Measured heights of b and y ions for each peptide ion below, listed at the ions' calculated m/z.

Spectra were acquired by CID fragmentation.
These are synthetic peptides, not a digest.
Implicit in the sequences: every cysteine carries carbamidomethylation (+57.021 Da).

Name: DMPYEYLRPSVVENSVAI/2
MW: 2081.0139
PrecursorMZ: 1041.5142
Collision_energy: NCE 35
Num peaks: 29
503.282 10 y5
626.787 60 b10++
632.325 50 y6
636.233 20 b5
723.901 60 y13++
725.855 20 b12++
731.393 50 y7
790.377 20 b13++
799.297 50 b6
847.398 30 b14++
890.914 220 b15++
912.381 140 b7
917.494 50 y9
918.481 529 y16++
940.448 669 b16++
975.967 999 b17++
984.001 130 y17++
1014.547 779 y10
1068.482 979 b8
1170.648 200 y11
1252.567 30 b10
1283.732 80 y12
1351.635 210 b11
1446.795 70 y13
1450.703 140 b12
1575.838 20 y14
1579.746 70 b13
1693.789 30 b14
1780.821 30 b15

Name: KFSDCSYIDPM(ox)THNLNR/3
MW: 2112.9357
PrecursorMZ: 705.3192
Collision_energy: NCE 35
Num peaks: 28
289.162 10 y2
327.178 20 y5++
377.701 20 y6++
402.246 20 y3
451.219 20 y7++
478.230 70 b4
499.745 999 y8++
501.223 140 b8++
516.289 70 y4
557.259 40 y9++
613.801 20 y10++
638.260 10 b5
653.348 60 y5
695.333 10 y11++
738.849 30 y12++
754.395 110 y6
818.864 180 y13++
856.856 20 b14++
876.377 20 y14++
888.356 80 b7
901.431 10 y7
919.893 130 y15++
970.419 20 b16++
993.428 220 y16++
998.484 80 y8
1001.440 40 b8
1113.511 30 y9
1116.467 500 b9

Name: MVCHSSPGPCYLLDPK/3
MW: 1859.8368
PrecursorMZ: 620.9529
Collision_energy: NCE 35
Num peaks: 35
231.116 10 b2
244.166 350 y2
359.193 100 y3
374.716 10 y6++
391.147 30 b3
400.165 20 b7++
428.676 60 b8++
472.277 90 y4
477.202 30 b9++
503.257 320 y8++
528.206 40 b4
531.768 10 y9++
557.217 210 b10++
580.294 629 y10++
585.361 130 y5
615.238 70 b5
638.749 80 b11++
667.326 20 y12++
695.291 220 b12++
702.270 330 b6
735.856 20 y13++
748.424 200 y6
751.833 330 b13++
799.323 30 b7
809.347 999 b14++
815.871 190 y14++
856.344 190 b8
857.873 170 b15++
865.405 70 y15++
908.455 50 y7
1005.507 50 y8
1062.529 40 y9
1113.427 20 b10
1159.582 10 y10
1276.491 10 b11